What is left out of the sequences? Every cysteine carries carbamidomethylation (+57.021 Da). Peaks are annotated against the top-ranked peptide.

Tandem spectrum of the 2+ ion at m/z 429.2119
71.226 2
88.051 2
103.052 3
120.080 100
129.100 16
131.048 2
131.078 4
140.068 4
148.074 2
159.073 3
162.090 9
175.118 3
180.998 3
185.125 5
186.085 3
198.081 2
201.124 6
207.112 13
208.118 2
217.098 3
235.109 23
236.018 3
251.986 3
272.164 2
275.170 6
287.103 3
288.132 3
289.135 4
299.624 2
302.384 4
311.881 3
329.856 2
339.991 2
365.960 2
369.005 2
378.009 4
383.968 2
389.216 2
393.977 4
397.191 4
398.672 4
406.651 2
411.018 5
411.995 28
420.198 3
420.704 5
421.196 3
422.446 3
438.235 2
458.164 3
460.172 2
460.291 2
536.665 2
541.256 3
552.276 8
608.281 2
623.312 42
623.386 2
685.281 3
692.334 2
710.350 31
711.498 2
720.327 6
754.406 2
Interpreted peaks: 275.170 y3 +GAK; 438.235 y4 +Y; 552.276 y5 +N; 623.312 y6 +A; 710.350 y7 +S; 235.109 b2 +FS; 201.124 y2-NH3; 692.334 y7-H2O; 217.098 b2-H2O; 288.132 b3-H2O; 207.112 a2; 420.198 p-H2O++; 420.704 p-NH3++; 120.080 imm F; 208.118 a2 iso1
Candidates: {"FSANYGAK": 0.99}
Mods: none | Elemental formula: C39H56N10O12 | Mass error: +1.5 ppm | Backbone bonds with an ion: 5 of 7 | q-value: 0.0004 | Residues whose order the peaks leave open: G6-K8

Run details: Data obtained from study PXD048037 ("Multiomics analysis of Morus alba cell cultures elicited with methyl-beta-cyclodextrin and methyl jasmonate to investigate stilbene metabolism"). Organism: Morus alba. Sample conditions: material: suspension culture cells; extract: total protein, phenol extraction, tryptic digest. The peptides come from proteins digested with trypsin. Instrument = 6550 iFunnel Q-TOF LC/MS; fragmentation = CID.